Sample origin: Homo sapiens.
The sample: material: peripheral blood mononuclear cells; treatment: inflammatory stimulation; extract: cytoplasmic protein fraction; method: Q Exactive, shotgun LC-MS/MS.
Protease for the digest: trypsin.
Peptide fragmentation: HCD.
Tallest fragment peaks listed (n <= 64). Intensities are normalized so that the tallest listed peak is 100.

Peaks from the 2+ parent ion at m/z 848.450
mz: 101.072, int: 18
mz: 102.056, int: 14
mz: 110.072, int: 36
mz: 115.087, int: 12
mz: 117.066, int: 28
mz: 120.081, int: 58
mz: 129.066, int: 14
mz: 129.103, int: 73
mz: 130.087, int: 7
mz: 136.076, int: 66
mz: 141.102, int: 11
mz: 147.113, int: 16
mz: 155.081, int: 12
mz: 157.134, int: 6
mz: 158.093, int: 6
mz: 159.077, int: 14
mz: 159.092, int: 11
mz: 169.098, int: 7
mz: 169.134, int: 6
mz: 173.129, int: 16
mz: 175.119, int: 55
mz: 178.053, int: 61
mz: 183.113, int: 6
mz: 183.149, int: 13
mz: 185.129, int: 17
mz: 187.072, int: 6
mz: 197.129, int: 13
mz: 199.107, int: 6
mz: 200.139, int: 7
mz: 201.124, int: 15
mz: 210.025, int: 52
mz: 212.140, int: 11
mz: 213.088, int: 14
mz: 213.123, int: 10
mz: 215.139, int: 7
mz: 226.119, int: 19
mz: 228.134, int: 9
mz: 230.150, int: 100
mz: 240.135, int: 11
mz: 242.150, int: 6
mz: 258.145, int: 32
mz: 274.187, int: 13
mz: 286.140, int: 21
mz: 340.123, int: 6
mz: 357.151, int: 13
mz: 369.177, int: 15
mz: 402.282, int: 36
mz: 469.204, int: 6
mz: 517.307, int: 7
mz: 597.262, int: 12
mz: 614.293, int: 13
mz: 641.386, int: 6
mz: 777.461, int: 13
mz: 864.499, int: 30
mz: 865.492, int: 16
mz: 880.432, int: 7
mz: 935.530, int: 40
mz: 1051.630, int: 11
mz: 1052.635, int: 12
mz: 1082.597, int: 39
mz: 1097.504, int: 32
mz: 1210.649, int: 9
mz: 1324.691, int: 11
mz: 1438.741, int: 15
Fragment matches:
| m/z | ion |
|---|---|
| 230.150 | a2 |
| 120.081 | imm(F) |
| 175.119 | y1 |
| 935.530 | y8 |
| 1082.597 | y9 |
| 402.282 | y3 |
| 258.145 | b2 |
| 864.499 | y7 |
| 117.066 | a1 |
| 101.072 | imm(Q) |
| 1438.741 | y12 |
| 159.077 | AS internal |
| 777.461 | y6 |
| 357.151 | NNQ internal |
| 274.187 | y2 |
| 614.293 | b5 |
| 597.262 | b5-NH3 |
| 240.135 | b2-H2O |
| 1324.691 | y11 |
| 228.134 | LN internal |
| 1210.649 | y10 |
| 200.139 | LN-CO internal |
| 517.307 | y4 |
| 158.093 | y1-NH3 |
| 469.204 | b4-NH3 |
Proposed sequence: [+43.0058]-TLNNQFASFIDKVR
ID confidence: strong
Modifications: carbamylation on the N-terminus; Backbone bonds with an ion: 11 of 13; Protein's organism: Homo sapiens; Measured neutral mass: 1694.885 Da; Order not shown by the fragments: T1-L2, F9-I10